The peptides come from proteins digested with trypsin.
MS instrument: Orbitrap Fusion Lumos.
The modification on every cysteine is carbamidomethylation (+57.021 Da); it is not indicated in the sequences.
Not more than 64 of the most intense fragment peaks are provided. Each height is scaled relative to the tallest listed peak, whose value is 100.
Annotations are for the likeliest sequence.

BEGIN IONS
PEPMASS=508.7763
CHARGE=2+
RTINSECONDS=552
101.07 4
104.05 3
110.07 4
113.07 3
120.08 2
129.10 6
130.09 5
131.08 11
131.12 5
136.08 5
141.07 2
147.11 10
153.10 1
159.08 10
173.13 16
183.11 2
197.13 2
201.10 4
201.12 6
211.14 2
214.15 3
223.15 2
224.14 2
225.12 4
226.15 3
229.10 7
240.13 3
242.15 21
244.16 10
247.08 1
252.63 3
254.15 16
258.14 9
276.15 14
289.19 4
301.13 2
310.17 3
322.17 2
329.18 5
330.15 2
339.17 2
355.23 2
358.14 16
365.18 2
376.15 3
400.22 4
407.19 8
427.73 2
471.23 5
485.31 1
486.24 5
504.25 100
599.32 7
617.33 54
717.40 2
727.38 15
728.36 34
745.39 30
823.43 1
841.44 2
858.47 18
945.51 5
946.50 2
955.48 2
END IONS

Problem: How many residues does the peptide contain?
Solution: 9 residues.

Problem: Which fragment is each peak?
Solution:
- 147.11: y1
- 276.15: y2
- 407.19: y3
- 504.25: y4
- 252.63: y4^2+
- 617.33: y5
- 745.39: y6
- 858.47: y7
- 945.51: y8
- 159.08: b2
- 400.22: b4
- 129.10: y1-H2O
- 130.09: y1-NH3
- 258.14: y2-H2O
- 486.24: y4-H2O
- 599.32: y5-H2O
- 727.38: y6-H2O
- 728.36: y6-NH3
- 841.44: y7-NH3
- 141.07: b2-H2O
- 254.15: b3-H2O
- 131.08: a2
- 244.16: a3
- 173.13: internal SL-CO
- 183.11: internal SL-H2O
- 201.10: internal PM-CO
- 201.12: internal SL
- 211.14: internal LP
- 214.15: internal LQ-CO
- 229.10: internal PM
- 242.15: internal LQ
- 329.18: internal SLQ
- 355.23: internal LQL
- 358.14: internal PME
- 471.23: internal LPME
- 101.07: immonium Q
- 104.05: immonium M

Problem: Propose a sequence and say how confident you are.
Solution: {"ASLQLPMEK": "99%"}